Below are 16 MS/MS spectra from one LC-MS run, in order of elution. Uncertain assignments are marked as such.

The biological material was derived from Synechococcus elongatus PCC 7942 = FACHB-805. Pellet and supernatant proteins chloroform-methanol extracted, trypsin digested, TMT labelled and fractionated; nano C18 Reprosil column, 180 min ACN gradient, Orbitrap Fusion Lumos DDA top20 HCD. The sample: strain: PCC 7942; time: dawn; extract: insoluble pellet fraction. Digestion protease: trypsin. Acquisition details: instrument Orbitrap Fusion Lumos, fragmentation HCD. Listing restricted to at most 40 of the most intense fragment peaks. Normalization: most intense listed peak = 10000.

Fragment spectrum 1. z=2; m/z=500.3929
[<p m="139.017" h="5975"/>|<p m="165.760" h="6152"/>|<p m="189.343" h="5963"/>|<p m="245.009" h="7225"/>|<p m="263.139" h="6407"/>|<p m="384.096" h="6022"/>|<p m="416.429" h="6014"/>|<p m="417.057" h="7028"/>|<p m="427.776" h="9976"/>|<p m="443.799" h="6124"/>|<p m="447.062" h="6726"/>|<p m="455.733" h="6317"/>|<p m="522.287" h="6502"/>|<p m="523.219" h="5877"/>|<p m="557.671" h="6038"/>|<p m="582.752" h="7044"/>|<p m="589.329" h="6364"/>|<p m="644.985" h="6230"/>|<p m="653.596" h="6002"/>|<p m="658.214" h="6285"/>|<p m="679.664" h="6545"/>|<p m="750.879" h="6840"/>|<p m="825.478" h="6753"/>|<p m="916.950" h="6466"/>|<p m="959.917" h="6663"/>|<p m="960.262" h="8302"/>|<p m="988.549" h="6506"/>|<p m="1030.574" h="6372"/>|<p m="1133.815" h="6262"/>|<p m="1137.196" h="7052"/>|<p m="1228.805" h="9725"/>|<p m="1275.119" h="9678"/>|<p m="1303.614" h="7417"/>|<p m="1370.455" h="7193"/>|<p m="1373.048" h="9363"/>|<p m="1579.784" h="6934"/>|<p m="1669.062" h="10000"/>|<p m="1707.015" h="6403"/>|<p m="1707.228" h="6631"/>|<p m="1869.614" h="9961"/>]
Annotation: none
Best candidate: not identified

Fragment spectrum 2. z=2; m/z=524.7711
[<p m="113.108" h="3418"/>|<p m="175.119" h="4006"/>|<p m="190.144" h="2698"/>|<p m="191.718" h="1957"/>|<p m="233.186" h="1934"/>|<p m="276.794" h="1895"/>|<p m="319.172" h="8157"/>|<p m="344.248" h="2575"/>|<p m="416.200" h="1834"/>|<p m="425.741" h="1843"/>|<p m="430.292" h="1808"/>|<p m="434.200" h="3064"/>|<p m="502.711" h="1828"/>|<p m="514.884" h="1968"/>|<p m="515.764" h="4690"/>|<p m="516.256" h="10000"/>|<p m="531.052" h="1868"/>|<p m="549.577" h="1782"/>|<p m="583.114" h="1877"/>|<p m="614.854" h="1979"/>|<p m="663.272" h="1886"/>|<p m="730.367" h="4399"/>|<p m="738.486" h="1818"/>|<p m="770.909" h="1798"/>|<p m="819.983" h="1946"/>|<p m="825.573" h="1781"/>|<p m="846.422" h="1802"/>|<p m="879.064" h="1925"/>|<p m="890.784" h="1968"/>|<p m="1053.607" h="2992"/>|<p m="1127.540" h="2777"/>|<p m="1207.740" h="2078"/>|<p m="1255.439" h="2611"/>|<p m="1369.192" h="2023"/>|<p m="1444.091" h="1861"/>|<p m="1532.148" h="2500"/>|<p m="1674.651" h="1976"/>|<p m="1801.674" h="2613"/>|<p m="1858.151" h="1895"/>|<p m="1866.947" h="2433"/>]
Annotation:
y(1) +R: 175.119
y(3) +GS: 319.172
y(4) +D: 434.200
y(6) +ND: 663.272
b(4): 730.367
prec-H2O²⁺: 515.764
prec-NH3²⁺: 516.256
Best candidate: (tmt)-RNDDGSR, good, 85%

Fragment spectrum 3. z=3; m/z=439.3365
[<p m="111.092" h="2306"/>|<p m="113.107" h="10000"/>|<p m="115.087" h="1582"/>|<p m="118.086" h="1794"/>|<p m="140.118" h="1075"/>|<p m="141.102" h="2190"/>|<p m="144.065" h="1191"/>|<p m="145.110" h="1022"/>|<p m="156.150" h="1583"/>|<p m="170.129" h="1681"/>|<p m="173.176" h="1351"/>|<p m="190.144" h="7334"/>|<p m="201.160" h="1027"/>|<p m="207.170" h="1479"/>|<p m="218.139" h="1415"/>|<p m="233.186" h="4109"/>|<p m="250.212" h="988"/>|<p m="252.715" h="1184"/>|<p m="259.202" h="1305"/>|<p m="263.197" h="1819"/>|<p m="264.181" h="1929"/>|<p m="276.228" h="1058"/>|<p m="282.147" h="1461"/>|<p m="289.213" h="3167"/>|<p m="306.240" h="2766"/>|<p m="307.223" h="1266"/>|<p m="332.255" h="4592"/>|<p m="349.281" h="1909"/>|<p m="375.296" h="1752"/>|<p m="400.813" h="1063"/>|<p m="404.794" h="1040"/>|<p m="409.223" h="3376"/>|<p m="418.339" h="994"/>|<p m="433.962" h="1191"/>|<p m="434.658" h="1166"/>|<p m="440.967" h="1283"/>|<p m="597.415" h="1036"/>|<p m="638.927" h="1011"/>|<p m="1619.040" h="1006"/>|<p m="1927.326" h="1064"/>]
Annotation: none
Best candidate: no confident match

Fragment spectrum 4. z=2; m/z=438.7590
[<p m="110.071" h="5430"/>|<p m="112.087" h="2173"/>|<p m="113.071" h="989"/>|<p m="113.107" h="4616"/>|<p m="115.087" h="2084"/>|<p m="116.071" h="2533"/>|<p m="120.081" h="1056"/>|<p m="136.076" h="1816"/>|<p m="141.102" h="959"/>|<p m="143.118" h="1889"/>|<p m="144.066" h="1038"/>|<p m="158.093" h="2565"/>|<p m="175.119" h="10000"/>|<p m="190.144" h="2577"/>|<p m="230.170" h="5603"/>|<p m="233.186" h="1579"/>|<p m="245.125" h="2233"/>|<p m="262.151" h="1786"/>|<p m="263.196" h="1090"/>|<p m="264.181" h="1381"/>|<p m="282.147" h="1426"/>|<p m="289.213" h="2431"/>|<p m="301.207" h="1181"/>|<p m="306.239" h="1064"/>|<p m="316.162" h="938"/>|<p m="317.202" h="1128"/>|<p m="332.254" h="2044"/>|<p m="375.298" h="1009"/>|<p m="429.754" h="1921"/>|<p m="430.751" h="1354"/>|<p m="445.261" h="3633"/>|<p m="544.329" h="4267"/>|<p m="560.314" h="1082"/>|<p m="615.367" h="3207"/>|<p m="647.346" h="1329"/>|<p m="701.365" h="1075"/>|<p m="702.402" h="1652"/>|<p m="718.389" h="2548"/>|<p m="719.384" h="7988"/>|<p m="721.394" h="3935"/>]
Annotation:
y(1) +R: 175.119
y(2) +S: 262.151
y(6): 560.314
b(1) +(tmt)-S: 317.202
b(3) +GA: 445.261
b(4) +V: 544.329
b(5) +A: 615.367
b(6) +S: 702.402
y(1)-NH3: 158.093
y(2)-NH3: 245.125
y(3)-NH3: 316.162
prec-H2O²⁺: 429.754
Imm-R-NH3: 112.087
cleaved tag: 230.170
Best candidate: (tmt)-SGAVASR, good, 85%

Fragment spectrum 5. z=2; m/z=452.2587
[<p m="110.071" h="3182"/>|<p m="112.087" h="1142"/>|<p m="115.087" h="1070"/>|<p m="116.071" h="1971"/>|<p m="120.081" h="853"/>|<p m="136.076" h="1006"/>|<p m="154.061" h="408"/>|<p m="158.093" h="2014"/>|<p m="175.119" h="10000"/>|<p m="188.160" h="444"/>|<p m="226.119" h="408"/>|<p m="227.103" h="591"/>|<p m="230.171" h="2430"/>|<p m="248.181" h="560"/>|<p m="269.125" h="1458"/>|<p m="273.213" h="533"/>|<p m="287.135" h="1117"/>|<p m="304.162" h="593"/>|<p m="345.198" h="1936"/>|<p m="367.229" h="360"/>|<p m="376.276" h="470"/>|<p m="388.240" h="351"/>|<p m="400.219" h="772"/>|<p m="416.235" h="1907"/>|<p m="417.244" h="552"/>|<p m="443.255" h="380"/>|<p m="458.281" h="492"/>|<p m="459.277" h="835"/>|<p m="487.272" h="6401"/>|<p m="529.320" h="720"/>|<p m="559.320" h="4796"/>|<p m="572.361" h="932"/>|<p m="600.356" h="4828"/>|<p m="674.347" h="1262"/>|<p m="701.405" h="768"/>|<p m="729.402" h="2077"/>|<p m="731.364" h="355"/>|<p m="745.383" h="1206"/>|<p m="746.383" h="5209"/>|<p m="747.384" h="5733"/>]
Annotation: none
Best candidate: no confident match

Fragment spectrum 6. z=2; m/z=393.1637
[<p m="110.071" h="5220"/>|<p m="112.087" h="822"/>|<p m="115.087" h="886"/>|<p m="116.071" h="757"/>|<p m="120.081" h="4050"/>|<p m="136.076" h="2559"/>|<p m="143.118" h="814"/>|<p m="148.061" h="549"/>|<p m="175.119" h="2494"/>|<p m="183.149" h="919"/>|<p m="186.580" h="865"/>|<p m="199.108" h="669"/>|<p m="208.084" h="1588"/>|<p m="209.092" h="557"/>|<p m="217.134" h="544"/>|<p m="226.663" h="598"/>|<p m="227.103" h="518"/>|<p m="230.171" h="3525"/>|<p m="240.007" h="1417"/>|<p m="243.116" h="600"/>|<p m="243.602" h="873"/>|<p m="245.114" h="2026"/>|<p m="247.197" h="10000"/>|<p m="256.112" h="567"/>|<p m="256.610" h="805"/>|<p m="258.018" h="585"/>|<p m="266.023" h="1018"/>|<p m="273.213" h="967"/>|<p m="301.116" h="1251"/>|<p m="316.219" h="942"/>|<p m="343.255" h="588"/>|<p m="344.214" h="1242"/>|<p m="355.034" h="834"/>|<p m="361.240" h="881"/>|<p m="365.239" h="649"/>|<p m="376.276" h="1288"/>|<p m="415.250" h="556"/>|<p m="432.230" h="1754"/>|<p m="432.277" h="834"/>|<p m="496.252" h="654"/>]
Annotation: none
Best candidate: unidentified

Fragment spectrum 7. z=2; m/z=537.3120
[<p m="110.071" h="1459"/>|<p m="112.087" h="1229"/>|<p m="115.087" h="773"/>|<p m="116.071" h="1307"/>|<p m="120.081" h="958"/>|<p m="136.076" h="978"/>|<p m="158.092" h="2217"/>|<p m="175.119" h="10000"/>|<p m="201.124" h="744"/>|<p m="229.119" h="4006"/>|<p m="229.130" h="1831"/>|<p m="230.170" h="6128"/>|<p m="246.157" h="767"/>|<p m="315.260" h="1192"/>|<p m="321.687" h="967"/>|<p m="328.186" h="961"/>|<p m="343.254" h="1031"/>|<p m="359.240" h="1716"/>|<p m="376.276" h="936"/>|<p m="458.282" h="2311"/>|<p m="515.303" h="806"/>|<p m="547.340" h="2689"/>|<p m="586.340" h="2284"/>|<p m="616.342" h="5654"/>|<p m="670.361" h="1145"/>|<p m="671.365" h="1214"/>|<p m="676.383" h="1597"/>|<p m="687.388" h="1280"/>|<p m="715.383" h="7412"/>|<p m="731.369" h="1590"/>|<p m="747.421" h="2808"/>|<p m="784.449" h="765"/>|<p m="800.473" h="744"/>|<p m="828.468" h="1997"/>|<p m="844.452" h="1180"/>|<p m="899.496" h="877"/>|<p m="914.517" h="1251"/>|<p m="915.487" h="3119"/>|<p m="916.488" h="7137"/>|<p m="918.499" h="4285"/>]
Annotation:
y(1) +R: 175.119
y(2) +A: 246.157
y(3) +L: 359.240
b(4): 586.340
b(5) +E: 715.383
b(6) +L: 828.468
b(7) +A: 899.496
y(1)-NH3: 158.092
y(2)-NH3: 229.130
a(5): 687.388
a(6): 800.473
Imm-R-NH3: 112.087
cleaved tag: 230.170
Best candidate: (tmt)-DGALELAR, fair, 80%

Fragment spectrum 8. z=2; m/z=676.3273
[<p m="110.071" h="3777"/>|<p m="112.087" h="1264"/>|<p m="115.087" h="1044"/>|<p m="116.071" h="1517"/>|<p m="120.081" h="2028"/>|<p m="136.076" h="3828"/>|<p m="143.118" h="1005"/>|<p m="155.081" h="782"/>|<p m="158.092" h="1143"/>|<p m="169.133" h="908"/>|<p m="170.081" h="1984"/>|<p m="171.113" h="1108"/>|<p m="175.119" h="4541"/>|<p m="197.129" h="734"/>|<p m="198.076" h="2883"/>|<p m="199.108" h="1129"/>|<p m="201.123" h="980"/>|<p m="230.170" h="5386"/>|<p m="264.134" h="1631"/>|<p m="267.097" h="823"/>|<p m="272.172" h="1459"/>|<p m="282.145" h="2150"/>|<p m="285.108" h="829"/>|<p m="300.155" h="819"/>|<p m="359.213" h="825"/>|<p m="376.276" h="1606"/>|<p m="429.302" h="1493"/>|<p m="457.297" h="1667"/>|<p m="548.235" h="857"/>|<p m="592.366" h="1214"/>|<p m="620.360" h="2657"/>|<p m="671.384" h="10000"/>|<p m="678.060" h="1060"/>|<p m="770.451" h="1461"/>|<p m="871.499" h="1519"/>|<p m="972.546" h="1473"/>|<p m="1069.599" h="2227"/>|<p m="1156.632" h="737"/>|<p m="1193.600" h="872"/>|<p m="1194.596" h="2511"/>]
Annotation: none
Best candidate: no peptide assigned

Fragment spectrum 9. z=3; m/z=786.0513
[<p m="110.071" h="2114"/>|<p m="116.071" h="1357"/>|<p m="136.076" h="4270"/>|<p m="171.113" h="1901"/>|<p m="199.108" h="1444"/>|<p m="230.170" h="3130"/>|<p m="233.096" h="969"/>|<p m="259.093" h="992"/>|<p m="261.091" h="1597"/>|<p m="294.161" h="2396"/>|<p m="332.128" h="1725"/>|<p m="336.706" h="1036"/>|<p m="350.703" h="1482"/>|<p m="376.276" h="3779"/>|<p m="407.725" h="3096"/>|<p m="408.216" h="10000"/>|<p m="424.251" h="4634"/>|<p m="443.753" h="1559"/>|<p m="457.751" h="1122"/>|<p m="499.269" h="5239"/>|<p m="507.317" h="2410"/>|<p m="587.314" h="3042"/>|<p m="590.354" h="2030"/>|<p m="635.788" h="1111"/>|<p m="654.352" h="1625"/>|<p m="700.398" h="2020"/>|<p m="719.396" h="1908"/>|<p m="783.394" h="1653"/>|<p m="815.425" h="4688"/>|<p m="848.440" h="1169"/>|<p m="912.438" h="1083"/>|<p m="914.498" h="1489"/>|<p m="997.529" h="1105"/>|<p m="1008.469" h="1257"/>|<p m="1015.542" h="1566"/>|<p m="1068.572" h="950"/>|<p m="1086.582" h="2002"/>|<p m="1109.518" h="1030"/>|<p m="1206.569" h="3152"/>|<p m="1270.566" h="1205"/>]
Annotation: none
Best candidate: no confident match
A peptide near this m/z would explain some peaks: (tmt)-GHYLNVTAPTC(cam)EEMM(ox)K(tmt), charge 3, m/z 785.72; its peaks: y(1) 376.276, b(2) 424.251, b(3) 587.314, y(3) 654.352, b(4) 700.398, y(4) 783.394, y(5) 912.438, y(8) 1270.566

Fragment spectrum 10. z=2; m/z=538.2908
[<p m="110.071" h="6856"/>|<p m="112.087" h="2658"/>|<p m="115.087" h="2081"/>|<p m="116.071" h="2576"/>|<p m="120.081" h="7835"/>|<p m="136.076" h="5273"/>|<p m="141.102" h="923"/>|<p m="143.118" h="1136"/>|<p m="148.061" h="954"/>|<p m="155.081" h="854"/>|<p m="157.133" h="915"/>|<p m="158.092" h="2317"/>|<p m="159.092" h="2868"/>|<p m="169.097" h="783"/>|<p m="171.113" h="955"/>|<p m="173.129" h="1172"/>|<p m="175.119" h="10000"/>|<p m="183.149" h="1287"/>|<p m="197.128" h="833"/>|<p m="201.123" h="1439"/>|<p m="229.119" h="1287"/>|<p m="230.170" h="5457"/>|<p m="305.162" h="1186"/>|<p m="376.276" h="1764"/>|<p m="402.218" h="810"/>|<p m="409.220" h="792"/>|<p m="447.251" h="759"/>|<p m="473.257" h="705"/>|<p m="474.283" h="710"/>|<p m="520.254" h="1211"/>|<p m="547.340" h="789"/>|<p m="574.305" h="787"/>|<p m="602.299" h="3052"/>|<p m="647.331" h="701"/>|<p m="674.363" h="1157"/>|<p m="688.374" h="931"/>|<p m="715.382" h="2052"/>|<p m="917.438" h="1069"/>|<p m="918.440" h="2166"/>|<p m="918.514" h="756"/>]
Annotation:
y(1) +R: 175.119
y(3) +LW: 474.283
y(5) +AE: 674.363
b(2) +(tmt)-GD: 402.218
b(3) +A: 473.257
b(4) +E: 602.299
b(5) +L: 715.382
y(1)-NH3: 158.092
a(4): 574.305
Imm-R-NH3: 112.087
Imm-W: 159.092
cleaved tag: 230.170
Best candidate: (tmt)-GDAELWR, good, 85%

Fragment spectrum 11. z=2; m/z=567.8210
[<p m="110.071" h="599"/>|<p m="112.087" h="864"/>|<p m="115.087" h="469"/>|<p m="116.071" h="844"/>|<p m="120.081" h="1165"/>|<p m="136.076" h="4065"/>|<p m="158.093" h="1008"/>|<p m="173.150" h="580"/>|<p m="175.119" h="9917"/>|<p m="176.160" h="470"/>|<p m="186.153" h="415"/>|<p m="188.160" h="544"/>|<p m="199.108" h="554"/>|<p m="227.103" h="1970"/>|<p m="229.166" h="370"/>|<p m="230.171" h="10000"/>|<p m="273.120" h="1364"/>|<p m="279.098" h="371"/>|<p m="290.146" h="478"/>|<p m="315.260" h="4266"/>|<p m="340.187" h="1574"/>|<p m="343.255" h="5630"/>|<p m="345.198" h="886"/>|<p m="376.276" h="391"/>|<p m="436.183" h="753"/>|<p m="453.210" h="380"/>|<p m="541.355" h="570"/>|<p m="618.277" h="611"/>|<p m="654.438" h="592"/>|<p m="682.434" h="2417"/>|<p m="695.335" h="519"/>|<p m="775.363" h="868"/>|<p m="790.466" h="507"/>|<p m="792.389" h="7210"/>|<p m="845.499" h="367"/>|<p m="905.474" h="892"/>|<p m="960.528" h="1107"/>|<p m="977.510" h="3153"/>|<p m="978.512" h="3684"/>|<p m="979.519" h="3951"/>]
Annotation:
y(1) +R: 175.119
y(2) +D: 290.146
y(3) +Y: 453.210
y(5) +EL: 695.335
y(6) +P: 792.389
b(1) +(tmt)-L: 343.255
b(4) +PEL: 682.434
b(5) +Y: 845.499
b(6) +D: 960.528
y(1)-NH3: 158.093
y(2)-NH3: 273.120
y(3)-NH3: 436.183
y(6)-NH3: 775.363
a(1): 315.260
a(3): 541.355
a(4): 654.438
PE-CO internal: 199.108
PE internal: 227.103
YD internal: 279.098
PEL internal: 340.187
PELYD internal: 618.277
Imm-R-NH3: 112.087
Imm-Y: 136.076
cleaved tag: 230.171
Best candidate: (tmt)-LPELYDR, good, 95%

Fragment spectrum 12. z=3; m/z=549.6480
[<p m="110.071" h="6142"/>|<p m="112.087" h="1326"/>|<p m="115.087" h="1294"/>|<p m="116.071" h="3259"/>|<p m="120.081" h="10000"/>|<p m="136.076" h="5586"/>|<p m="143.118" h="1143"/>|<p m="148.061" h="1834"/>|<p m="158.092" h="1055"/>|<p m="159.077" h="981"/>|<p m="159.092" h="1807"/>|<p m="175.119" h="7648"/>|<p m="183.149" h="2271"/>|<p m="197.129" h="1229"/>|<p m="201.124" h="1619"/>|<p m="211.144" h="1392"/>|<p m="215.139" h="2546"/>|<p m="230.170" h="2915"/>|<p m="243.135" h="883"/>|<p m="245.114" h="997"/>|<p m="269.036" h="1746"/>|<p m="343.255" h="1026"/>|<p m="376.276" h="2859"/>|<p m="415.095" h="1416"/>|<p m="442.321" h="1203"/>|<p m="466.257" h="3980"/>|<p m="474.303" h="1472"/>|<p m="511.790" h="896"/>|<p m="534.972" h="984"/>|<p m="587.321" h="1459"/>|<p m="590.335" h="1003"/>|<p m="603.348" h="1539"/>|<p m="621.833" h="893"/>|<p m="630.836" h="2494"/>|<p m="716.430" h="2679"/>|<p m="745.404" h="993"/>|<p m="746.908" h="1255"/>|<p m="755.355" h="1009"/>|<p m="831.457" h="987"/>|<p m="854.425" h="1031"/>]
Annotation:
y(1) +R: 175.119
y(4) +SIV: 474.303
y(5) +E: 603.348
y(6) +L: 716.430
y(7) +D: 831.457
b(6)²⁺: 466.257
b(8)²⁺ +LE: 587.321
b(9)²⁺ +S: 630.836
y(1)-NH3: 158.092
b(9)-H2O²⁺: 621.833
Imm-R-NH3: 112.087
cleaved tag: 230.170
Best candidate: (tmt)-DRLTTDLESIVR, good, 95%

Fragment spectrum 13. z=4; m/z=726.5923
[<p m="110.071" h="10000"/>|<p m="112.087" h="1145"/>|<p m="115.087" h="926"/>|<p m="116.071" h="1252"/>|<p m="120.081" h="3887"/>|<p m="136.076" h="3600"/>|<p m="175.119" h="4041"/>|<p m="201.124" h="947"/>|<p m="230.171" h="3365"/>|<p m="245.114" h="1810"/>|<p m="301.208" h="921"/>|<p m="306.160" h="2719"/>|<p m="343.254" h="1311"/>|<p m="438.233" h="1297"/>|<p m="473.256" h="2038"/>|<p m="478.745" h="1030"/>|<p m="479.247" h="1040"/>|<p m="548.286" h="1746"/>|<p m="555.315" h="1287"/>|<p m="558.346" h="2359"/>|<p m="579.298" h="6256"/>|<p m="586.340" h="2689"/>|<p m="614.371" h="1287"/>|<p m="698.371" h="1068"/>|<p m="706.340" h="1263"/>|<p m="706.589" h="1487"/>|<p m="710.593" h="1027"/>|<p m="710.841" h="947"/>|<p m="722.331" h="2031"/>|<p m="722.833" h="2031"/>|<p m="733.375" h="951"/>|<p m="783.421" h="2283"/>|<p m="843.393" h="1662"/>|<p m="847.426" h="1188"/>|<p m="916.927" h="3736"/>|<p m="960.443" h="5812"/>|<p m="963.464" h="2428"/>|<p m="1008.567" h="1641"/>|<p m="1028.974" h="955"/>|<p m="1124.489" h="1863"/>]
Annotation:
y(1) +R: 175.119
y(2) +M: 306.160
y(4) +LE: 548.286
y(9): 1124.489
y(11)²⁺ +YR: 722.331
y(13)²⁺ +LE: 843.393
y(14)²⁺ +F: 916.927
y(15)²⁺ +S: 960.443
y(16)²⁺ +H: 1028.974
b(3) +(tmt)-GEG: 473.256
b(4) +I: 586.340
b(5) +M(ox): 733.375
b(6) +N: 847.426
b(6)-CH4SO: 783.421
a(4): 558.346
prec-CH4SO⁴⁺: 710.593
Imm-H: 110.071
Imm-R-NH3: 112.087
Imm-F: 120.081
Imm-Y: 136.076
cleaved tag: 230.171
prec-CH4SO⁴⁺ iso1: 710.841
y(11)²⁺ iso1: 722.833
Best candidate: (tmt)-GEGIM(ox)NHSFLEYRPFC(cam)GDLEMR, firm, 99%

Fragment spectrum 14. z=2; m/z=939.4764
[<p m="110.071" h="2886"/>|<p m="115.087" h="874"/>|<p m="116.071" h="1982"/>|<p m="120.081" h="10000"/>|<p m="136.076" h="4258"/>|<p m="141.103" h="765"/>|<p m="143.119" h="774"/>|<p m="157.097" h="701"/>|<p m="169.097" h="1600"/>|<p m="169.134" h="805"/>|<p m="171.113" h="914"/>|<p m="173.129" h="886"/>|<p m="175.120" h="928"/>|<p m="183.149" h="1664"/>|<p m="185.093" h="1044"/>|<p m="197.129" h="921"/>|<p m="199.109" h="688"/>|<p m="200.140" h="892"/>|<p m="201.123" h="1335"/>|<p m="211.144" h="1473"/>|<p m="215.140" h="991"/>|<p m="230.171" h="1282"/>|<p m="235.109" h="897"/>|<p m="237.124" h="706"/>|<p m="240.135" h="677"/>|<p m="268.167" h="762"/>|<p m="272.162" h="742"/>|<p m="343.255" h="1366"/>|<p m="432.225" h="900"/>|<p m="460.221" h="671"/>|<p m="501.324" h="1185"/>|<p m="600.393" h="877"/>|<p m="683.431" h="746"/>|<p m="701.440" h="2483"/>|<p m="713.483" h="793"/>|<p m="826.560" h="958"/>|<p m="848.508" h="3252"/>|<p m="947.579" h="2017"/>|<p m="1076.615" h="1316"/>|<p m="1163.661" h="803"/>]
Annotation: none
Best candidate: no confident match

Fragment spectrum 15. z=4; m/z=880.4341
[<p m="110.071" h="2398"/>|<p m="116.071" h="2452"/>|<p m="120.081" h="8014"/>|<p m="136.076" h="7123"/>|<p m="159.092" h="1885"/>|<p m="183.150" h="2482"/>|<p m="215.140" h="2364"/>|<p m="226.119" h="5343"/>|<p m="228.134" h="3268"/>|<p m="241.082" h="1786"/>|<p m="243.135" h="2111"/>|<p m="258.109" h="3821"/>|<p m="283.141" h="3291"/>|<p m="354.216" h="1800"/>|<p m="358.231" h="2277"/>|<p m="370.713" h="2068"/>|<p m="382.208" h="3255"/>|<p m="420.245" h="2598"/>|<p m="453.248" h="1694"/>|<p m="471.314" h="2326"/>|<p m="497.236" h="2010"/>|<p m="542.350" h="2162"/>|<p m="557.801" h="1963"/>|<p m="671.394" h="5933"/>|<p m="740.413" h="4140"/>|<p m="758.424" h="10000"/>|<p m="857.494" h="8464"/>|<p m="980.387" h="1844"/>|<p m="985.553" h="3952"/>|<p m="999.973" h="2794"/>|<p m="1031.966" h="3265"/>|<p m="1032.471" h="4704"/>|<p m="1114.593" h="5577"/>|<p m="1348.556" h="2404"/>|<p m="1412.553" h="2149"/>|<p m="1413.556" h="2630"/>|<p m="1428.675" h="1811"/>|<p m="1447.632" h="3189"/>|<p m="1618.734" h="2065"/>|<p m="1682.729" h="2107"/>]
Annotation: none
Best candidate: no peptide assigned
A peptide near this m/z would explain some peaks: (tmt)-QIAESVQEILDPQGVAVVMEATHMC(cam)M(ox)VMR, charge 4, m/z 880.19; its peaks: b(2) 471.314, b(3) 542.350, b(4) 671.394, b(5) 758.424, b(6) 857.494, y(7) 980.387, b(7) 985.553, b(8) 1114.593, y(11) 1412.553

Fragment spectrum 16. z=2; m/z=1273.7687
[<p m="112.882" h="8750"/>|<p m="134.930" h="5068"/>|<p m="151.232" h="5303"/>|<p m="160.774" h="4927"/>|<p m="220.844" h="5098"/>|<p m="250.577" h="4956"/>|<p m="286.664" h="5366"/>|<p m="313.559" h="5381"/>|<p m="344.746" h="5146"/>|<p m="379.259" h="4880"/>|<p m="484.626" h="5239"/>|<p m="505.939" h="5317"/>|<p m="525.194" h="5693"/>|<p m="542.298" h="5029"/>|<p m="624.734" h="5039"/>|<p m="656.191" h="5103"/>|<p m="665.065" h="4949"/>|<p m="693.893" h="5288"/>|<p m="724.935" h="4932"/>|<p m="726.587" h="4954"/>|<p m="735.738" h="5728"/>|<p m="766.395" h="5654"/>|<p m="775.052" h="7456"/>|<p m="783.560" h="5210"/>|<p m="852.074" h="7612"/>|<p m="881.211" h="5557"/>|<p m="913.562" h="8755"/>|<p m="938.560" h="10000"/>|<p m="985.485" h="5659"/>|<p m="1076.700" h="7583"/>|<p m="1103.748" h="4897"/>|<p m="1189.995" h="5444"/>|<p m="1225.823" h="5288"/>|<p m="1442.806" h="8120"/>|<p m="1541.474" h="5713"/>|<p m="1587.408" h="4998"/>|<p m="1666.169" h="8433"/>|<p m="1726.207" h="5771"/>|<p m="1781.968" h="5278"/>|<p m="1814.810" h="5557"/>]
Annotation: none
Best candidate: no peptide assigned